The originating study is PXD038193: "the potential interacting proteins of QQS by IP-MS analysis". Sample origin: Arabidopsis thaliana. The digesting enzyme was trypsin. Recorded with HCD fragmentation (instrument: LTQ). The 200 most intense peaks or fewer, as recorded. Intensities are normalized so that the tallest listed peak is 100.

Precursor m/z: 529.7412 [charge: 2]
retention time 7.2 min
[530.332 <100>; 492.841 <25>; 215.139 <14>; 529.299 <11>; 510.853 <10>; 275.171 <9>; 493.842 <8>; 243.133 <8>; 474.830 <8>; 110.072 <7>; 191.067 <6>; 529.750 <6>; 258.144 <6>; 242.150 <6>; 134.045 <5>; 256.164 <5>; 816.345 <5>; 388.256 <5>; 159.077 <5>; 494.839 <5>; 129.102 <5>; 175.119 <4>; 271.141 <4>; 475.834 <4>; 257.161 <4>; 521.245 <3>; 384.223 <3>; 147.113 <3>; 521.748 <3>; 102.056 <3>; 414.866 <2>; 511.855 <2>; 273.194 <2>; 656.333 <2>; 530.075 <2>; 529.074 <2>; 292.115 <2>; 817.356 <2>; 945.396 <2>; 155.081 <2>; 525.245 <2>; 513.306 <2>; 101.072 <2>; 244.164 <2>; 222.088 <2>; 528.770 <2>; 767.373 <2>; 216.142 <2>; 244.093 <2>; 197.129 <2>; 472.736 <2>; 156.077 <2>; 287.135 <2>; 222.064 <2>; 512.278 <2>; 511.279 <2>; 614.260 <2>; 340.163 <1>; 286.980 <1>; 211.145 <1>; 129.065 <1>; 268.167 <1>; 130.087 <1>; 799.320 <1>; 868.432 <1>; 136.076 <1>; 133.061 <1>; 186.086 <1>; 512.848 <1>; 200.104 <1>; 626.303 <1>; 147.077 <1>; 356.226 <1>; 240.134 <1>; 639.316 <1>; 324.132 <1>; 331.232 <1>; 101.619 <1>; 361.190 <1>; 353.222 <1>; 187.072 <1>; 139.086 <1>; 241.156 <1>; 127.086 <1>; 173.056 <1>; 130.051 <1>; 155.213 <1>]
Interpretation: LETTHGQTGD (high, 99%)
Modified residues: none
Precursor error: +0.2 ppm
Matched intensity: 18%
Organism: Homo sapiens
Neutral mass: 1057.468 Da
Peptide ends: one end was not made by the enzyme
Peak annotations:
Imm-Q: 101.07
Imm-E: 102.06
Imm-H: 110.07
y1: 134.05
y2-H2O: 173.06
y2: 191.07
a2: 215.14
a2 M+1: 216.14
b2: 243.13
internal-GQT: 287.14
y3: 292.12
internal-TTH: 340.16
y6: 614.26
b6: 639.32
b7: 767.37
y8-NH3: 799.32
y8: 816.35
b8: 868.43
y9: 945.40